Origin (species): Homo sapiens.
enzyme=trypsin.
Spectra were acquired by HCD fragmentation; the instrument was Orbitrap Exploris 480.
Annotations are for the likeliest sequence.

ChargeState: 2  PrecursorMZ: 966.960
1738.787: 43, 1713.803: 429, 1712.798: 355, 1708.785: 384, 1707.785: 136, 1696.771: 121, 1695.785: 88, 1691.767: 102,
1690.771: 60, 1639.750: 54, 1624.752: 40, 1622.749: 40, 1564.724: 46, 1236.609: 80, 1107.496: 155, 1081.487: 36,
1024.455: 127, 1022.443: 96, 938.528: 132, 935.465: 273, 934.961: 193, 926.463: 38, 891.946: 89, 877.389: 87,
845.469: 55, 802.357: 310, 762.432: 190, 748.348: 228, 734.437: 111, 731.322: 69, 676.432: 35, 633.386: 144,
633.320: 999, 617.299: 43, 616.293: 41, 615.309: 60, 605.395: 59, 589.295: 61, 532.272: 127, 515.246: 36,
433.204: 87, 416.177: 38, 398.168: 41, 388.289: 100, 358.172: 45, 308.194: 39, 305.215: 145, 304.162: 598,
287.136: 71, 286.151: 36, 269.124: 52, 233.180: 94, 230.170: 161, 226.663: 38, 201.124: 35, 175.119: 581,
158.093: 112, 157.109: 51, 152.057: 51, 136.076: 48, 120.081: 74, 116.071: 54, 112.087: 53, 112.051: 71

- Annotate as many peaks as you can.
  [(175.119, "y1 +R"), (304.162, "y2 +E"), (433.204, "y3 +E"), (532.272, "y4 +V"), (633.320, "y5 +T"), (748.348, "y6 +D"), (877.389, "y7 +E"), (1024.455, "y8 +F"), (633.386, "b3 +(ac)-ASK(tmtpro)"), (762.432, "b4 +E"), (157.109, "y1-18"), (158.093, "y1-17"), (286.151, "y2-18"), (287.136, "y2-17"), (416.177, "y3-17"), (515.246, "y4-17"), (615.309, "y5-18"), (616.293, "y5-17"), (731.322, "y6-17"), (1107.496, "y9-64"), (845.469, "b5-64"), (1236.609, "b8-64"), (605.395, "a3"), (734.437, "a4"), (934.961, "p-64^2+"), (201.124, "int TV"), (112.087, "imm. R-17"), (120.081, "imm. F"), (305.215, "cleaved tag"), (935.465, "p-64^2+ iso1")]

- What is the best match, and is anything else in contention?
  (ac)-ASK(tmtpro)EM(ox)FEDTVEER - 99%